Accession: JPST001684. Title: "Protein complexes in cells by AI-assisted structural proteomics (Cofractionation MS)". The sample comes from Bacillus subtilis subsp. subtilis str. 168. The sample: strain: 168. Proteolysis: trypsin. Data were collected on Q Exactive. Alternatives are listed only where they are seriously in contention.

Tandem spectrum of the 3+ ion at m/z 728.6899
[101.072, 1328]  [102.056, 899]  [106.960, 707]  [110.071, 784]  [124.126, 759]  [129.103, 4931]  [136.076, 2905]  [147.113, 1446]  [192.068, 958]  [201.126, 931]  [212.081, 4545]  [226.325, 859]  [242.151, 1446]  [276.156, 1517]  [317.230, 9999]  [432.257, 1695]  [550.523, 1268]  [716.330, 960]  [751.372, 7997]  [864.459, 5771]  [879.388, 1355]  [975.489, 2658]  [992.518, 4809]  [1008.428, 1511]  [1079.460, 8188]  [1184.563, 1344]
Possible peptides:
1. KTAENDGYEAIQLGFDDKR[+14.0157] (about even, 50%)
2. KTAENDGYEAIQLGFDDK[+14.0157]R (less likely, 35%)
3. other (less likely, 15%)
Localization is not certain.
Protein: Large ribosomal subunit protein uL3 (rplC, P42920)
Protein's organism: Bacillus subtilis
Peaks accounted for under the best match:
[101.072, 1328][immonium Q]  [102.056, 899][immonium E]  [106.960, 707][unassigned]  [110.071, 784][unassigned]  [124.126, 759][unassigned]  [129.103, 4931][unassigned]  [136.076, 2905][immonium Y]  [147.113, 1446][unassigned]  [192.068, 958][unassigned]  [201.126, 931][unassigned]  [212.081, 4545][unassigned]  [226.325, 859][unassigned]  [242.151, 1446][internal IQ]  [276.156, 1517][unassigned]  [317.230, 9999][y2]  [432.257, 1695][y3]  [550.523, 1268][unassigned]  [716.330, 960][unassigned]  [751.372, 7997][y6]  [864.459, 5771][y7]  [879.388, 1355][b8]  [975.489, 2658][y8-NH3]  [992.518, 4809][y8]  [1008.428, 1511][b9]  [1079.460, 8188][b10]  [1184.563, 1344][unassigned]